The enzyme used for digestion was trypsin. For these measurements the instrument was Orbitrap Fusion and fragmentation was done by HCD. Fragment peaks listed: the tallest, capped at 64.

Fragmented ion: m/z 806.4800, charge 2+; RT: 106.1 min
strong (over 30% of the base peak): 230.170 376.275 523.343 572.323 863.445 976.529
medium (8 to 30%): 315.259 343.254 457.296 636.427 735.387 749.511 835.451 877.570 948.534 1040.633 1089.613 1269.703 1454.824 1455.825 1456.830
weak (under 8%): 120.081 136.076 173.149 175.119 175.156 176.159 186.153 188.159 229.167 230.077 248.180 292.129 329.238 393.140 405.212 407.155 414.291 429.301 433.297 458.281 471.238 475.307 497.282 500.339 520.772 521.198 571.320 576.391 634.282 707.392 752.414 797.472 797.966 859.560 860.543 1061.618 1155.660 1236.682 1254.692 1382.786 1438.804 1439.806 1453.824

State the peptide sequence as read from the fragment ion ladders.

Neutral precursor mass: 1610.945 Da, from m/z 806.4800 at charge 2+.

y ions in order from the C-terminus, measured from water plus a proton (19.018):
y1 376.275: +357.257 = K(+229.16)
y2 523.343: +147.068 = F
y3 636.427: +113.084 = L/I
y4 749.511: +113.084 = L/I
y5 877.570: +128.059 = Q
y6 1040.633: +163.063 = Y
y7 1155.660: +115.027 = D
y8 1269.703: +114.043 = N
Whole peptide (MH+) minus the last y ion: 342.25 = L/I with the terminal +229.16

b series, N-terminal residue first, counted from a proton (1.007):
b1 343.254: +342.247 = L/I with the terminal +229.16
b2 457.296: +114.042 = N
b3 572.323: +115.027 = D
b4 735.387: +163.064 = Y
b5 863.445: +128.058 = Q
b6 976.529: +113.084 = L/I
b7 1089.613: +113.084 = L/I
b8 1236.682: +147.069 = F
(MH+ - H2O) less the final b ion: 357.26 = K(+229.16)

[+229.1629]-INDYQLLFK[+229.1629] is the matched peptide, and its calculated mass is 1610.944 Da. Note that the steps do not separate L from I.

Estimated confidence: 0.99
Annotated peaks:
* 120.081 = imm. F
* 136.076 = imm. Y
* 230.077 = internal-ND
* 230.170 = intact tag
* 292.129 = internal-YQ
* 315.259 = a1
* 343.254 = b1
* 376.275 = y1
* 393.140 = internal-NDY
* 405.212 = internal-YQL
* 407.155 = internal-DYQ
* 429.301 = a2
* 457.296 = b2
* 521.198 = internal-NDYQ
* 523.343 = y2
* 572.323 = b3
* 636.427 = y3
* 707.392 = a4
* 735.387 = b4
* 749.511 = y4
* 797.472 = parent-H2O 2+
* 797.966 = parent-NH3 2+
* 835.451 = a5
* 860.543 = y5-NH3
* 863.445 = b5
* 877.570 = y5
* 948.534 = a6
* 976.529 = b6
* 1040.633 = y6
* 1061.618 = a7
* 1089.613 = b7
* 1155.660 = y7
* 1236.682 = b8
* 1269.703 = y8